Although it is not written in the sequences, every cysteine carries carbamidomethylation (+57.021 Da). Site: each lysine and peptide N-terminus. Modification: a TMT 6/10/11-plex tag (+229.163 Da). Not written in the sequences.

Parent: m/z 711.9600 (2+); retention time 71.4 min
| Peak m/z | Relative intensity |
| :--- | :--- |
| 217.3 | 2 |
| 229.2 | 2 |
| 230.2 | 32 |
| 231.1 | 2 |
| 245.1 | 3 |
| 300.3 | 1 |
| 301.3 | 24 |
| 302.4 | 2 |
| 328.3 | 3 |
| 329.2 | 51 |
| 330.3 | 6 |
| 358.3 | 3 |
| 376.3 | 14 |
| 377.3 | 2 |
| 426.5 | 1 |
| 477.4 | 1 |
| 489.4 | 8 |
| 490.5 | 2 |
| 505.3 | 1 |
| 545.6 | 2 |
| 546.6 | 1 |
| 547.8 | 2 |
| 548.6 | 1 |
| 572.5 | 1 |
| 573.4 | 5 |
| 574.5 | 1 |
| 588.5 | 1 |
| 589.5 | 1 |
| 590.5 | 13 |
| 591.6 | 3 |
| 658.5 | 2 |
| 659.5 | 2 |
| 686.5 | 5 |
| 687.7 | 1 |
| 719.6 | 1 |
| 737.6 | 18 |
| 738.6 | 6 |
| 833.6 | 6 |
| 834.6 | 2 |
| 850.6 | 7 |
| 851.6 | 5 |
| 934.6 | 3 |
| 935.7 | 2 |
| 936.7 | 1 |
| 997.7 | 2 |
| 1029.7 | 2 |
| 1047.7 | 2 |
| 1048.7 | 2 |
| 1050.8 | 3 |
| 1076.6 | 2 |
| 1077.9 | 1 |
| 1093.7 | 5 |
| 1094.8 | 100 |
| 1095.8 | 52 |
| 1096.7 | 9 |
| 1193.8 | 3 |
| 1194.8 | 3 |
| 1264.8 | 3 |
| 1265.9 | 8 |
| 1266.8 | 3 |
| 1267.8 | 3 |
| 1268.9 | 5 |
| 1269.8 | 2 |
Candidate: VPFLFTIK
Chance of being right: 0.99
Mass error: +0.2 ppm
Bond coverage: 7 of 7
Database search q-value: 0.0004
Peak identities: a1 301.3, b1 329.2, y1-H2O 358.3, y1 376.3, y1 isotope 377.3, y2 489.4, y2 isotope 490.5, y7 2+ 547.8, y3 590.5, y3 isotope 591.6, b4 686.5, b4 isotope 687.7, y4 737.6, y4 isotope 738.6, y5 850.6, y5 isotope 851.6, b6 934.6, y6 997.7, b7 1047.7, y7 1094.8, y7 isotope 1095.8

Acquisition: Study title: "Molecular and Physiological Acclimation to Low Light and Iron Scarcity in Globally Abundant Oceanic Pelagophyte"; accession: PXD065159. Biological source: Pelagomonas calceolata. Sample details: strain: CCMP1756; material: cells; medium: Aquil synthetic seawater; mixed conditions: iron replete, deplete and resupply at high and low light, day and night, plus pooled reference; fraction: 9. Digestion enzyme: trypsin. The mass spectrometer used was LTQ Orbitrap Velos, with CID as the fragmentation method. Fragments were measured at unit resolution, so match them within 0.5 m/z.